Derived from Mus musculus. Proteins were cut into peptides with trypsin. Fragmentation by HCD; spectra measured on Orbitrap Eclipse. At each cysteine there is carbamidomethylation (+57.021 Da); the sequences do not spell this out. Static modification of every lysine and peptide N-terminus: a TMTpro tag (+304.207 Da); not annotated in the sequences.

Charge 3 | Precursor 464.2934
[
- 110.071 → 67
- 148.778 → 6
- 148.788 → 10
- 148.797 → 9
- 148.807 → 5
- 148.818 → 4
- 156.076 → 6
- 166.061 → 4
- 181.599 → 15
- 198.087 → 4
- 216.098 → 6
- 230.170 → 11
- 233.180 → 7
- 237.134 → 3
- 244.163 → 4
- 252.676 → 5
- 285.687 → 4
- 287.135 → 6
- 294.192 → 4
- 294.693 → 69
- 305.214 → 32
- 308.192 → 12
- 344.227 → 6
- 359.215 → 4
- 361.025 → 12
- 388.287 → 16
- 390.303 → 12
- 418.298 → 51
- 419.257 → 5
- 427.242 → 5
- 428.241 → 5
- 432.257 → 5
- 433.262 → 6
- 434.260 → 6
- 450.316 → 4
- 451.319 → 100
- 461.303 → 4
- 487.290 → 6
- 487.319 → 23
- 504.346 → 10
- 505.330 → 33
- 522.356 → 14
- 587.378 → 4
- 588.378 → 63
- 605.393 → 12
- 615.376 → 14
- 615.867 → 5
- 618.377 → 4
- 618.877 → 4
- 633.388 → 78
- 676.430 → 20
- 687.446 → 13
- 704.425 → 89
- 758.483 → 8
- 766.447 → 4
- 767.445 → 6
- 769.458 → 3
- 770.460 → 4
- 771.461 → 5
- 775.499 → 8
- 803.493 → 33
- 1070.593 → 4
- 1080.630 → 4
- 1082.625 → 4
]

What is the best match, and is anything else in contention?
LSQAVHK, probability 0.99

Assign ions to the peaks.
y1 = 451.319, b4 = 704.425, b3 = 633.388, y2(2+) = 294.693, imm(H) = 110.071, y2 = 588.378, b1 = 418.298, b2 = 505.330, b5 = 803.493, whole tag = 305.214, b2-H2O = 487.319, a4 = 676.430, b3-H2O = 615.376, y3 = 687.446, a3 = 605.393, a1 = 390.303, a5 = 775.499, y4 = 758.483, internal-SQA = 287.135, y3(2+) = 344.227, y6(2+) = 487.290, internal-SQ = 216.098, internal-SQ-H2O = 198.087, internal-VH = 237.134

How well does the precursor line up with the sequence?
Against the calculated m/z of 464.2936, the error is -0.4 ppm.

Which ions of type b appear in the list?
b1, b2, b3, b4 and b5.

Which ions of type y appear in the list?
y1, y2, y3, y4 and y6.